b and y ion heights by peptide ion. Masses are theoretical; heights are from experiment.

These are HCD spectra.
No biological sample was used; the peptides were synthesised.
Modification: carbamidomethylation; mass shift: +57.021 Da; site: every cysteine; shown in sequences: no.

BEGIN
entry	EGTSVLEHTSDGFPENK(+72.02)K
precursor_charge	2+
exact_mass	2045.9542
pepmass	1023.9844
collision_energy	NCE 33
687.367 999 [y5]
347.229 368 [y2]
891.457 334 [y7]
461.272 331 [y3]
1360.602 291 [b13]
1331.623 273 [y11]
1194.564 268 [y10]
1093.516 247 [y9]
1006.484 216 [y8]
1460.665 210 [y12]
853.405 207 [b8]
147.113 163 [y1]
834.436 131 [y6]
1156.512 102 [b11]
590.314 97 [y4]
1573.749 90 [y13]
474.219 81 [b5]
END

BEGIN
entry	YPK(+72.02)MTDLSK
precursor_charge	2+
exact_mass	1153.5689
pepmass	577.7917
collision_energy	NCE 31
496.260 999 [y8(2+)]
147.113 359 [y1]
234.145 230 [y2]
461.239 192 [b3]
894.460 184 [y7]
347.229 178 [y3]
694.344 150 [y6]
991.513 147 [y8]
261.123 125 [b2]
808.355 86 [b6]
563.304 68 [y5]
462.256 63 [y4]
592.280 24 [b4]
447.734 24 [y7(2+)]
921.439 19 [b7]
693.328 15 [b5]
347.167 10 [b5(2+)]
504.739 4 [b8(2+)]
1008.471 4 [b8]
END

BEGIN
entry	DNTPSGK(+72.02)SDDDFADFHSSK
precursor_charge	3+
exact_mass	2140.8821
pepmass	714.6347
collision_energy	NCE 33
230.077 999 [b2]
147.113 606 [y1]
906.390 591 [y16(2+)]
791.368 464 [y7]
720.331 461 [y6]
321.177 424 [y3]
605.304 378 [y5]
938.437 355 [y8]
1370.550 352 [y12]
458.236 308 [y4]
331.125 292 [b3]
1053.464 230 [y9]
857.863 162 [y15(2+)]
1168.491 158 [y10]
396.188 129 [y7(2+)]
469.722 126 [y8(2+)]
956.913 112 [y17(2+)]
1283.517 103 [y11]
1714.719 100 [y15]
234.145 95 [y2]
END

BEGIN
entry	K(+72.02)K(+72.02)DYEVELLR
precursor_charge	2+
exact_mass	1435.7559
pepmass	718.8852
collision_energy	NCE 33
1036.531 999 [y8]
1236.647 352 [y9]
921.504 340 [y7]
629.398 172 [y5]
516.266 172 [b3]
175.119 167 [y1]
401.239 162 [b2]
758.441 151 [y6]
401.287 104 [y3]
530.330 94 [y4]
288.203 78 [y2]
808.372 23 [b5]
679.330 21 [b4]
618.827 11 [y9(2+)]
END